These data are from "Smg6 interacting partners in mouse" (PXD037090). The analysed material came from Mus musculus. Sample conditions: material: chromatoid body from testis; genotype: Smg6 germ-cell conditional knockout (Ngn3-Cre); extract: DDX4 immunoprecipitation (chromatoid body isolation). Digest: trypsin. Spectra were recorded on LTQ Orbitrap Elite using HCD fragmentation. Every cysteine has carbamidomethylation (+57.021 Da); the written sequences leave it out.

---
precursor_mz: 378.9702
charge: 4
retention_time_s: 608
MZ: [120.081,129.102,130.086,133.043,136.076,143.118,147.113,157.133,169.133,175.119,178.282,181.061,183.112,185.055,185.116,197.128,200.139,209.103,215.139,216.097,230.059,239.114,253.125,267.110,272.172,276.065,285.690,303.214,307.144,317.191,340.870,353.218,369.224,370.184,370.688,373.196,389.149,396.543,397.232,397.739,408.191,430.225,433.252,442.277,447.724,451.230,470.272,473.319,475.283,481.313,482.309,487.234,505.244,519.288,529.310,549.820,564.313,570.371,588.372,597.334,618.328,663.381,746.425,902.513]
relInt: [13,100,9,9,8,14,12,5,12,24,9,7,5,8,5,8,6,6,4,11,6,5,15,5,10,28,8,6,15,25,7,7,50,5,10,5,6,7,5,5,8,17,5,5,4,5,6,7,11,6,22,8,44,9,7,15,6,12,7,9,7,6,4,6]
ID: SQAKPVGVKIPTCK
Reliability: 0.99
Could also be: nothing close
Modified residues: only the fixed ones | Calculated monoisotopic mass: 1511.8494 Da | Mass error: +1.5 ppm | Matched intensity: 37% | Source protein: Activator of 90 kDa heat shock protein ATPase homolog 1 (Ahsa1, Q8BK64) | Taxon: Mus musculus | Order not shown by the fragments: S1-Q2, A3-K4, P5-V6, G7-V8
Annotated peaks: 129.10 (y1-H2O+), 505.24 (y4+), 253.13 (y4++), 307.14 (y2+), 549.82 (y10++), 147.11 (y1+), 216.10 (b2+), 133.04 (imm. C(cam)), 130.09 (y1-NH3+), 487.23 (y4-H2O+), 408.19 (y3+), 618.33 (y5+), 353.22 (internal PVGV), 481.31 (internal PVGVK), 902.51 (y8+), 746.43 (y6+)